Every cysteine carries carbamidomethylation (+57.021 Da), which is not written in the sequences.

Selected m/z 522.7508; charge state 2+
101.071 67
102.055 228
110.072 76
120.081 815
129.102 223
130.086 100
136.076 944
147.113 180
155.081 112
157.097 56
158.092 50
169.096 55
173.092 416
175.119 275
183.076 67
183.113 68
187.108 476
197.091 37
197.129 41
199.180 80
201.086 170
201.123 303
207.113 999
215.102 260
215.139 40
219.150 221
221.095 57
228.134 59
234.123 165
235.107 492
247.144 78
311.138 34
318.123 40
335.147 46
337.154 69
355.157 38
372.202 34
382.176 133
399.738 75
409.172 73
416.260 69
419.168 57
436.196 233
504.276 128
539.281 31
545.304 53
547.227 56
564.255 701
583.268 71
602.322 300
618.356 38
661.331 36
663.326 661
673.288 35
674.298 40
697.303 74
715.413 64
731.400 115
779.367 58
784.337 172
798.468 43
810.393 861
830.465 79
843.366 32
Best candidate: AYFVQTCR [99%]
Formula: C46H69N13O13S
Calculated mass: 1043.4859 Da
Cleavages seen: 6 of 7
Order not fixed by the main ion series: A1-Y2
Identified fragments:
207.11 → a2
136.08 → imm. Y
810.39 → y6
120.08 → imm. F
564.26 → y4
663.33 → y5
235.11 → b2
175.12 → y1
436.20 → y3
219.15 → internal FV-CO
382.18 → b3
247.14 → internal FV
101.07 → imm. Q
228.13 → internal VQ
419.17 → y3-NH3
547.23 → y4-NH3
158.09 → y1-NH3
335.15 → y2
318.12 → y2-NH3
311.14 → internal YF

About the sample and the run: In terms of species, the sample is from Danio rerio. Sample details: material: larval heads. Protease for the digest: trypsin. Measured on Q Exactive. Fragment peaks have been charge-reduced to 1+ wherever their charge could be determined.